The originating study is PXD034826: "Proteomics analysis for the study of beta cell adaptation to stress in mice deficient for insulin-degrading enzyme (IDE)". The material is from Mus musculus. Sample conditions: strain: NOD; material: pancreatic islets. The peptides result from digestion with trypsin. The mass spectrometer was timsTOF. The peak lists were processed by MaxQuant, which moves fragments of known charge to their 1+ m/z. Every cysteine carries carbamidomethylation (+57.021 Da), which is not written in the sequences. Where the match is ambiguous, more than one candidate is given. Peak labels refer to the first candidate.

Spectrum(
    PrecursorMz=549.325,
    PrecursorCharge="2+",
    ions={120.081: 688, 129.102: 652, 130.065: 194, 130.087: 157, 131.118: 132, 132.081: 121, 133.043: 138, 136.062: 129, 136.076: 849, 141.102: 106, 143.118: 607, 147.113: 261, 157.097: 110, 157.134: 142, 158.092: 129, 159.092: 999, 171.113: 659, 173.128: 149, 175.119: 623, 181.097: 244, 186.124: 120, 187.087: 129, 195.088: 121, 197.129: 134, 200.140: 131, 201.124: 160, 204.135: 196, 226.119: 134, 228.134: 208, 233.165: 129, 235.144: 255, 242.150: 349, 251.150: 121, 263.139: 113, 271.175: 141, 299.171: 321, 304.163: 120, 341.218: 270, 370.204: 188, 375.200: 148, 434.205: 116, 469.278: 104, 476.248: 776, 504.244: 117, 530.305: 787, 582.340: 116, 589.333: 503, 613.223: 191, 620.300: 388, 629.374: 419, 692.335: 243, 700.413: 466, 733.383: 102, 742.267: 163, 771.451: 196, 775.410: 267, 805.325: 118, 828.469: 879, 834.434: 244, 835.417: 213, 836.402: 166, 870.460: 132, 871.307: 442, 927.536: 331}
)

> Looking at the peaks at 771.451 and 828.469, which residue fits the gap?
gap=57.018; residue=glycine (G); residue mass=57.021

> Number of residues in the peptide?
It has 13 residues.

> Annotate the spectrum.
{"175.119": "y1", "530.305": "y6", "629.374": "y7", "700.413": "y8", "771.451": "y9", "828.469": "y10", "927.536": "y11", "171.113": "b2", "469.278": "b6", "158.092": "y1-NH3", "271.175": "y2-NH3", "143.118": "a2", "228.134": "int. AVG", "242.150": "int. AAV", "299.171": "int. AVGA"}

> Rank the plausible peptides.
1. VAVGAAVGGAGLR	confident

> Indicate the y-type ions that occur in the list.
y1, y6, y7, y8, y9, y10 and y11.

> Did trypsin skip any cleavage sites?
The peptide contains none.

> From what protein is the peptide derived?
Synaptotagmin-5 (Syt5, Q9R0N5), residues 343 to 355.

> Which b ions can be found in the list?
b2 and b6.